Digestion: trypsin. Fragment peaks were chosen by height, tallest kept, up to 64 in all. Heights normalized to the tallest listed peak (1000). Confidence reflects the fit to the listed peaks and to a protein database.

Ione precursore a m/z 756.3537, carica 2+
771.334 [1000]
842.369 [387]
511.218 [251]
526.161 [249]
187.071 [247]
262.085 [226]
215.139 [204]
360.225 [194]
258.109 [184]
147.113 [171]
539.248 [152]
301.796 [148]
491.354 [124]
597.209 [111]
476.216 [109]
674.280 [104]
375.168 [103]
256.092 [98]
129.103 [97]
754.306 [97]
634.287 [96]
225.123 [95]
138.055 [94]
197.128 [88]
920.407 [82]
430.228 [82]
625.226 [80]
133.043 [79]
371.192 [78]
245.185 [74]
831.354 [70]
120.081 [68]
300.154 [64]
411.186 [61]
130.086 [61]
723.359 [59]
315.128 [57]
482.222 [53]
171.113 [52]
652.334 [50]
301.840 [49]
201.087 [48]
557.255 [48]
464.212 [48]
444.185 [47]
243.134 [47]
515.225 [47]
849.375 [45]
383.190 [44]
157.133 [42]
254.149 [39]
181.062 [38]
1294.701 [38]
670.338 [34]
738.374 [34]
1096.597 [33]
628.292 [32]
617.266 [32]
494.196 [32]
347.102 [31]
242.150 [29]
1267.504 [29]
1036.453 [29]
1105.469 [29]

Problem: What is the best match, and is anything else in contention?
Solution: ELGEAGLAPYC(+47.98)NVK
Match confidence: fairly high

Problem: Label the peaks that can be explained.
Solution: 147.113 = y1; 360.225 = y3; 511.218 = y4; 674.280 = y5; 771.334 = y6; 842.369 = y7; 243.134 = b2; 300.154 = b3; 557.255 = b6; 670.338 = b7; 129.103 = y1-H2O; 130.086 = y1-NH3; 754.306 = y6-NH3; 225.123 = b2-H2O; 411.186 = b4-H2O; 482.222 = b5-H2O; 539.248 = b6-H2O; 652.334 = b7-H2O; 723.359 = b8-H2O; 215.139 = a2; 171.113 = internal LG; 187.071 = internal GE; 201.087 = internal EA; 242.150 = internal AGL; 258.109 = internal GEA; 315.128 = internal GEAG; 371.192 = internal LGEA; 526.161 = internal PYC(+47.98)N; 625.226 = internal PYC(+47.98)NV